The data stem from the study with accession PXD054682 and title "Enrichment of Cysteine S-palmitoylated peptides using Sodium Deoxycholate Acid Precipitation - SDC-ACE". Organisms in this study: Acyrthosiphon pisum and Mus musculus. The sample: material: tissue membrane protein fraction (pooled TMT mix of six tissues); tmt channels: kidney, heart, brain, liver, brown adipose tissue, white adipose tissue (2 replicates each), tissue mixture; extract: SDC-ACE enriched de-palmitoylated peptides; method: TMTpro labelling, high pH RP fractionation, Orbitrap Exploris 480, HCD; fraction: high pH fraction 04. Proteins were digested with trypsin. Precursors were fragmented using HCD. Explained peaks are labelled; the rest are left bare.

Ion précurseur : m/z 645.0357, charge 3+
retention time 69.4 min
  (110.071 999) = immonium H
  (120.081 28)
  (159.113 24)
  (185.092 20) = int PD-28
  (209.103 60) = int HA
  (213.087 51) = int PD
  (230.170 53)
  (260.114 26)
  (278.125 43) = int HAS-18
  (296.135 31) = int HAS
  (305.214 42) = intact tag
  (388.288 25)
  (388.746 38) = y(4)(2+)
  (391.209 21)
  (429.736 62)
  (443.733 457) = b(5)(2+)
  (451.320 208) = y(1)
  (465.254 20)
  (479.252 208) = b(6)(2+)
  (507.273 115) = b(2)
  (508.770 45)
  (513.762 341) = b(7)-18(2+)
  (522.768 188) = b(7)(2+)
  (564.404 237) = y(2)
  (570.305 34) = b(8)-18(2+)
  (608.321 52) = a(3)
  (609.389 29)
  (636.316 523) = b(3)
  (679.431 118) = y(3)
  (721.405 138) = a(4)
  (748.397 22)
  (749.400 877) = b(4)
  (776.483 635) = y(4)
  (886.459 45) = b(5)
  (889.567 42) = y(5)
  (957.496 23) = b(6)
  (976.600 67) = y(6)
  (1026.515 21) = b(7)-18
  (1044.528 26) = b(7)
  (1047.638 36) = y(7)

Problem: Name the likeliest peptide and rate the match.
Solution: (+304.21)-SDEIHASLPDLK(+304.21)
P(correct): 0.99

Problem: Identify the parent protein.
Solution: MICOS complex subunit Mic27 (Apool, Q78IK4, Mus musculus), residues 204 to 215.

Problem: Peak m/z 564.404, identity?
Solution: For m/z 564.404, the assignment is y(2): the last 2 residues (LK), charge 1+.

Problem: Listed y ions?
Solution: y1, y2, y3, y4, y5, y6 and y7.